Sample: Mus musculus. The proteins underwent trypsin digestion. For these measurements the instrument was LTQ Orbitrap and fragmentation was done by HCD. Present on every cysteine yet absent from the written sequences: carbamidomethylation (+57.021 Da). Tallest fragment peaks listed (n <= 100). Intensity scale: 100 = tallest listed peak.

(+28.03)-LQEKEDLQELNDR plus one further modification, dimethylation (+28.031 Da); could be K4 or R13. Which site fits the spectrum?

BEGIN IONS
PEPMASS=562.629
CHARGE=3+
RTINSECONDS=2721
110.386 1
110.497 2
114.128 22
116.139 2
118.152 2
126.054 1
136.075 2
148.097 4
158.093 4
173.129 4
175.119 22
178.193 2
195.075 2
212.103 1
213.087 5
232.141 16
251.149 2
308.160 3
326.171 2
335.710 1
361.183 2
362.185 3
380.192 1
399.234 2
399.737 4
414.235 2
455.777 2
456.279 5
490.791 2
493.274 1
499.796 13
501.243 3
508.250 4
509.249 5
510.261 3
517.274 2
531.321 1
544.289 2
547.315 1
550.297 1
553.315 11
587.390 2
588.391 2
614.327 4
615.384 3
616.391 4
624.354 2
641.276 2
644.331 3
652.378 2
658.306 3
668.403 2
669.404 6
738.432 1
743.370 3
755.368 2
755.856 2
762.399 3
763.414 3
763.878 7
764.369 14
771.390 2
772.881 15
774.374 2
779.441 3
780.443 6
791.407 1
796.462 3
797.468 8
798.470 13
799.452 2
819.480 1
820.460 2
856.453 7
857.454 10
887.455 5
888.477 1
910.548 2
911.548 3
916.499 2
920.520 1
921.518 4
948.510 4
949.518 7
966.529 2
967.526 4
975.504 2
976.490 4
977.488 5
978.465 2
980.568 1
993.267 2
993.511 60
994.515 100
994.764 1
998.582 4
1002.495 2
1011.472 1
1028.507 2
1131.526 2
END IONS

Agreement with y1 at 175.119, y4 at 517.274 and y7 at 887.455 is found for K4 but not for R13. Modification site K4, peptide (+28.03)-LQEK(+28.03)EDLQELNDR.

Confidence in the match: 90%
Peak annotations: 175.119 (y1) | 517.274 (y4) | 774.374 (y6) | 887.455 (y7) | 1131.526 (y9) | 644.331 (y10++) | 772.881 (y12++) | 158.093 (y1-NH3) | 763.878 (y12-H2O++) | 764.369 (y12-NH3++) | 114.128 (a1)